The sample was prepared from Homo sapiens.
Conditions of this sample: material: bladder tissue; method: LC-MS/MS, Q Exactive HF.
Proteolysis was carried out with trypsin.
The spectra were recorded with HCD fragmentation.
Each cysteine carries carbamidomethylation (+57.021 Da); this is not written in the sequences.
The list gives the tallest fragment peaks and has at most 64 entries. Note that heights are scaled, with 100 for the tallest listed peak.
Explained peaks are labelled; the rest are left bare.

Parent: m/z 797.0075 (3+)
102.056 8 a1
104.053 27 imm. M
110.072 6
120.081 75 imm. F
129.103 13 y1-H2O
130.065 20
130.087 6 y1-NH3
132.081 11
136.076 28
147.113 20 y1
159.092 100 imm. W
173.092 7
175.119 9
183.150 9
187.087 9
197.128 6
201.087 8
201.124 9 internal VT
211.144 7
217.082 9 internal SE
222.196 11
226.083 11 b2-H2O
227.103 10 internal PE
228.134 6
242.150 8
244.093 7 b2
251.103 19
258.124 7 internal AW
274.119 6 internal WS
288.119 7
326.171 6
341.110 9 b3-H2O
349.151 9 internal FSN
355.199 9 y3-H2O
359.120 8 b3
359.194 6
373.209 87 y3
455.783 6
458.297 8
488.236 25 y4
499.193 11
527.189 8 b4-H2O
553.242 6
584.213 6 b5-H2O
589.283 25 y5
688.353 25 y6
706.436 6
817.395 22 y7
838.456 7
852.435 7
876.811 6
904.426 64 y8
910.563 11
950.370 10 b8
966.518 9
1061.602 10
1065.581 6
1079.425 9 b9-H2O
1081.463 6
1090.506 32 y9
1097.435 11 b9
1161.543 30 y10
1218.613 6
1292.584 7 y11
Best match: ENDWGFSNFMAWSEVTDPEK
Probability: 99%
Mods: none | Chemical formula: C107H145N25O36S | Calculated monoisotopic mass: 2388.0005 Da | Intensity explained: 71% | Cleavages seen: 13 of 19 | Protein match: Ubiquitin carboxyl-terminal hydrolase 7 (USP7, Q93009) | Position in protein: 162-181 | Protein's organism: Homo sapiens | Neutral mass: 2388.001 Da